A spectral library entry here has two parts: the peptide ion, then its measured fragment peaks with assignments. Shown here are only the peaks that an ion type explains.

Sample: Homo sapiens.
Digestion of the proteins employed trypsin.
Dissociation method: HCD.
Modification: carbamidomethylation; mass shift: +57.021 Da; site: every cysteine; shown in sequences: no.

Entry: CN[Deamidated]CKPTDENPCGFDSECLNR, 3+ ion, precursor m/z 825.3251
MZ:1097.466; abundance:100.0; id:y9 / MZ:677.779; abundance:81.6; id:y11++ / MZ:1120.396; abundance:56.3; id:b9 / MZ:893.374; abundance:48.3; id:y7 / MZ:1354.555; abundance:47.5; id:y11 / MZ:778.347; abundance:47.0; id:y6 /
MZ:1257.485; abundance:32.1; id:y10 / MZ:1040.435; abundance:31.7; id:y8 / MZ:562.276; abundance:20.9; id:y4 / MZ:258.091; abundance:18.0; id:int PC / MZ:691.320; abundance:17.5; id:y5 / MZ:436.094; abundance:17.5; id:b3 /
MZ:289.163; abundance:10.3; id:y2 / MZ:577.204; abundance:9.0; id:int PCGFD / MZ:1006.360; abundance:8.3; id:b8 / MZ:230.095; abundance:6.6; id:int PC-CO / MZ:315.113; abundance:6.0; id:int PCG / MZ:289.132; abundance:5.8; id:int CK /
MZ:276.066; abundance:5.6; id:b2 / MZ:552.192; abundance:5.3; id:b9-NH3++
Estimated probability: 99%